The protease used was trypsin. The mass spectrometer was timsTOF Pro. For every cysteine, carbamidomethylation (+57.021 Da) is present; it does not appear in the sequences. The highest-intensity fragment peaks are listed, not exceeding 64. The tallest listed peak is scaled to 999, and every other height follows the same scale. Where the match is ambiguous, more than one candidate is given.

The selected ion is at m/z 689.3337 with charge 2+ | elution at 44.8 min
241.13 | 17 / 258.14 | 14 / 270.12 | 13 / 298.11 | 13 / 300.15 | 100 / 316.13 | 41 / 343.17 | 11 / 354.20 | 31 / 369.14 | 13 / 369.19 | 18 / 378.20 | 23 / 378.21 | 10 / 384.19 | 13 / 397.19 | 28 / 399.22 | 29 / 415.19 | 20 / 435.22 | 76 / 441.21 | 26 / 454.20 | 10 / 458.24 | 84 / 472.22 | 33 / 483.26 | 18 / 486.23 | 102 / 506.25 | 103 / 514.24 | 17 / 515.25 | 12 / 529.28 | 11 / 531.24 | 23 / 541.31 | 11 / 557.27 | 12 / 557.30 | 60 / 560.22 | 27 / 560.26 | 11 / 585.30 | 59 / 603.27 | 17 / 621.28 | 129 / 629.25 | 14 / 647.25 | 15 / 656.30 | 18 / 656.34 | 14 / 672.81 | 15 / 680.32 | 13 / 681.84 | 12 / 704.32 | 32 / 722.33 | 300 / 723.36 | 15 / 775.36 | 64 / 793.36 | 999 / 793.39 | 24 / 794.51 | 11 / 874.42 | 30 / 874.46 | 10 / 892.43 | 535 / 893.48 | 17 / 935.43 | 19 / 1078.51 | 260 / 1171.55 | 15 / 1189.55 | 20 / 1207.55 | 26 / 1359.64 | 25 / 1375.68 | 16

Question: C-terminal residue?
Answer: Lysine (K).

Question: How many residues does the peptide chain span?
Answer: A total of 14 residues.

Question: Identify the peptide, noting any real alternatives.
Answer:
  GLEWVATDAGGSSK (0.99)

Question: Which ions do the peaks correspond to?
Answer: 298.11 [internal-EW-H2O]; 300.15 [b3]; 316.13 [internal-EW]; 378.20 [y4]; 397.19 [y9++]; 435.22 [y5]; 458.24 [a4]; 486.23 [b4]; 506.25 [y6]; 531.24 [y11-NH3++]; 557.30 [a5]; 585.30 [b5]; 603.27 [y7-H2O]; 621.28 [y7]; 656.34 [b6]; 680.32 [p-H2O++]; 704.32 [y8-H2O]; 722.33 [y8]; 775.36 [y9-H2O]; 793.36 [y9]; 874.42 [y10-H2O]; 892.43 [y10]; 1078.51 [y11]; 1189.55 [y12-H2O]; 1207.55 [y12]